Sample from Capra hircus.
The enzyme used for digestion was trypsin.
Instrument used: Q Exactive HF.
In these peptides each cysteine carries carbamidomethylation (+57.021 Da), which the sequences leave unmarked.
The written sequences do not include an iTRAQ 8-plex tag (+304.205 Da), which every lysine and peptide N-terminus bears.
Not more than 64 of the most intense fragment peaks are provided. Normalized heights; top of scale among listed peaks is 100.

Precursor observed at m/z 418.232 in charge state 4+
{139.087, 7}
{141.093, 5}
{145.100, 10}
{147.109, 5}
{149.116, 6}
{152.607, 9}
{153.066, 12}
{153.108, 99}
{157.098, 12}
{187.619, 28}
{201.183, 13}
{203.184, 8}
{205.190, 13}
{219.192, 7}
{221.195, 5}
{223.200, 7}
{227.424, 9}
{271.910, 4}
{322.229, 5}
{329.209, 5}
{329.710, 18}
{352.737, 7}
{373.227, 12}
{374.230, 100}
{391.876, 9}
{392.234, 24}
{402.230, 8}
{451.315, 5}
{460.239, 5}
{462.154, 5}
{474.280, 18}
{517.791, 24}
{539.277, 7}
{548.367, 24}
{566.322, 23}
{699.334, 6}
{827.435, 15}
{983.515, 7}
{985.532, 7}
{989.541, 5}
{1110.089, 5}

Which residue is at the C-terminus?
K, lysine.

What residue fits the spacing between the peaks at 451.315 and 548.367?
The gap is 97.052, which matches proline (P), residue mass 97.053.

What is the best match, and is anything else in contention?
SM[Oxidation]PSNERPK
Reliability: 99%

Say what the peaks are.
y1 (451.315), y2 (548.367), y3^2+ (352.737), y5^2+ (474.280), y6^2+ (517.791), y7^2+ (566.322), b2 (539.277), precursor-CH4SO^4+ (402.230)